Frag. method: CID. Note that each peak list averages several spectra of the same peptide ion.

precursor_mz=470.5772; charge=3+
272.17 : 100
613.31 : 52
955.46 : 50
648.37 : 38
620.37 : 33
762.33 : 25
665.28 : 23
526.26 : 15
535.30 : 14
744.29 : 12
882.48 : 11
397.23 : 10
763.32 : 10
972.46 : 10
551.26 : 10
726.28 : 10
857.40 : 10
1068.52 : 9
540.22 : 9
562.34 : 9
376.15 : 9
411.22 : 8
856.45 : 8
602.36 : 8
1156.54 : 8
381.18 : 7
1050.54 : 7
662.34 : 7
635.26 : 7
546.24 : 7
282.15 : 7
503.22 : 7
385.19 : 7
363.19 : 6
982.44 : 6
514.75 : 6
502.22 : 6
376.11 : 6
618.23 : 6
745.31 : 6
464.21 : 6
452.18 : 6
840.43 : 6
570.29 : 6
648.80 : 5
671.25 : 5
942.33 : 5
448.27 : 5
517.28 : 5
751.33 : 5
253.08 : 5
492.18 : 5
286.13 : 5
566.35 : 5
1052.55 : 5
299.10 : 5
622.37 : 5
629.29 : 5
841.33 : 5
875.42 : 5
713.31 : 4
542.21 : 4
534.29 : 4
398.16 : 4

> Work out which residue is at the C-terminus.
That is arginine (R).

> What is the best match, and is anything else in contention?
SPPRPLPYDDPR
Conf.: confident

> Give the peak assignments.
272.17 y2 | 613.31 y10^2 | 955.46 y8-NH3 | 648.37 b6 | 620.37 a6 | 762.33 y6 | 665.28 y5 | 535.30 b5 | 763.32 y6 iso1 | 972.46 y8 | 857.40 y7-H2O | 376.15 internal PYD | 282.15 b3 | 502.22 y4 | 745.31 y6-NH3 | 517.28 b5-H2O | 875.42 y7